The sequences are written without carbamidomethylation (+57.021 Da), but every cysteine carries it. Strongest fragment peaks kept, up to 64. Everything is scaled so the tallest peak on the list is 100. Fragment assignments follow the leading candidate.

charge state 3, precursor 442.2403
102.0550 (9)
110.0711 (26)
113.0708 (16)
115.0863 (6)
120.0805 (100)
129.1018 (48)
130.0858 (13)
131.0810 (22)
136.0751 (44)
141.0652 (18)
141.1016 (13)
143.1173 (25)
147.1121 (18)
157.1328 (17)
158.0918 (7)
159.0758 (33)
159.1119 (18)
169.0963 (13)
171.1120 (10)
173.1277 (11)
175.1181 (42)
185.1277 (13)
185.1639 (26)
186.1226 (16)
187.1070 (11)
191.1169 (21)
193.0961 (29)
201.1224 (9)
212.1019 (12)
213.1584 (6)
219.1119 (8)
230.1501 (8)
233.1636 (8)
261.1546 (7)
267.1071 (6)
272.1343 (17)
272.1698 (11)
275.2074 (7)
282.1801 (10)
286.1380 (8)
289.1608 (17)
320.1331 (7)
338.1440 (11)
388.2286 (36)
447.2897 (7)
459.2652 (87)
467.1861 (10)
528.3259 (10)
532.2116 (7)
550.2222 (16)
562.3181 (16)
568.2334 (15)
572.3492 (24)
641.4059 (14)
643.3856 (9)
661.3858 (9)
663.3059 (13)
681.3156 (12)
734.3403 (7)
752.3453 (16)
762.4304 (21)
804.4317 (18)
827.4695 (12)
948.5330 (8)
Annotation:
120.0805 → imm F
129.1018 → y1-H2O
159.0758 → b2
131.0810 → a2
762.4304 → y7
141.0652 → b2-H2O
147.1121 → y1
562.3181 → y5
130.0858 → y1-NH3
212.1019 → b3-H2O
661.3858 → y6
948.5330 → y9
286.1380 → int(VDA)
447.2897 → y4
275.2074 → y2
Top candidate: GTAFSVTVDATKK (almost certain, 99%)
Elemental formula: C58H97N15O20
Calculated mass: 1323.7034 Da
Matched intensity: 30%
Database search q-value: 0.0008
Protein match: 3,4-dihydroxy-2-butanone 4-phosphate synthase (PTTT1_LOCUS48772, A0A8J9T5W6)
Location: 74-86
Protein's organism: Phaeodactylum tricornutum
Precursor neutral mass: 1323.699 Da
Likely also present: EAHETLAIAVNR/3 at m/z 441.91, with y1 175.1181, y2 289.1608, b3 338.1440, y3 388.2286, y4 459.2652, b4 467.1861, b5 568.2334, y5 572.3492, y6 643.3856, b6 681.3156

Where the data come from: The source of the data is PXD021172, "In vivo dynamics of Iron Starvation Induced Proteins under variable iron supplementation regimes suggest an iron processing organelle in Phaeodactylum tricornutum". Species of origin: Phaeodactylum tricornutum. Conditions of this sample: material: cells. The protein sample was treated with trypsin for digestion. Instrument of acquisition: Q Exactive Plus.